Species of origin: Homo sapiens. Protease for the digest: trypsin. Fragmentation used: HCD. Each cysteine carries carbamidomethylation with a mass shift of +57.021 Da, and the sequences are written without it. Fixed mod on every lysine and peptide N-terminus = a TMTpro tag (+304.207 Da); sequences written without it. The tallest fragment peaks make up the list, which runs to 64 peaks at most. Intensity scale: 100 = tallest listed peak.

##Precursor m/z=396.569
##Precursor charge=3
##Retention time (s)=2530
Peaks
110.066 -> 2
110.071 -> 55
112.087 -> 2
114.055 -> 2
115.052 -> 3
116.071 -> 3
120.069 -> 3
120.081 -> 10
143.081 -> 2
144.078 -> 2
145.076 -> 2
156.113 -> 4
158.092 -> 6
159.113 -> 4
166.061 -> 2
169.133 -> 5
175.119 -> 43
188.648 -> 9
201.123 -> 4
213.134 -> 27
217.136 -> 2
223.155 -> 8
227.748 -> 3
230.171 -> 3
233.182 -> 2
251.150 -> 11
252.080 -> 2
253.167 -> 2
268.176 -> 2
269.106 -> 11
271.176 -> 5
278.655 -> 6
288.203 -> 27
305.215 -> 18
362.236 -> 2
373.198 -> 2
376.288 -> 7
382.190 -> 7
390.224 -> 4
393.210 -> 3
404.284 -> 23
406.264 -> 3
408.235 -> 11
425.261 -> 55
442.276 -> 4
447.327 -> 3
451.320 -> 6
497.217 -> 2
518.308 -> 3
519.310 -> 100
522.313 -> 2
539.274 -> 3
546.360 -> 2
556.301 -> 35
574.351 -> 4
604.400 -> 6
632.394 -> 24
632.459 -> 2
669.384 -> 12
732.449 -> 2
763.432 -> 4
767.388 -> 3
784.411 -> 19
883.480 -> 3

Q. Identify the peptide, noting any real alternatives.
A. VDLMHLR
Confidence: confident, 99%

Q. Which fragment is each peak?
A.
519.310: b2
425.261: y3
110.071: H immonium
175.119: y1
556.301: y4
288.203: y2
213.134: y3 2+
632.394: b3
404.284: b1
784.411: y6
305.215: whole tag
669.384: y5
408.235: y3-NH3
269.106: internal-MH
251.150: internal-HL
223.155: internal-HL-CO
382.190: internal-LMH
376.288: a1
158.092: y1-NH3
604.400: a3
278.655: y4 2+
271.176: y2-NH3
763.432: b4
539.274: y4-NH3
767.388: y6-NH3
112.087: R-NH3 immonium
497.217: internal-DLMH

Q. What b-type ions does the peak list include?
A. b1, b2, b3 and b4.

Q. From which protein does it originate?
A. Ras-related protein M-Ras (MRAS, O14807), residues 128 to 134.

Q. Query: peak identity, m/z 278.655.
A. The peak at m/z 278.655 comes from y4 2+, that is, the last 4 residues (MHLR), charge 2+.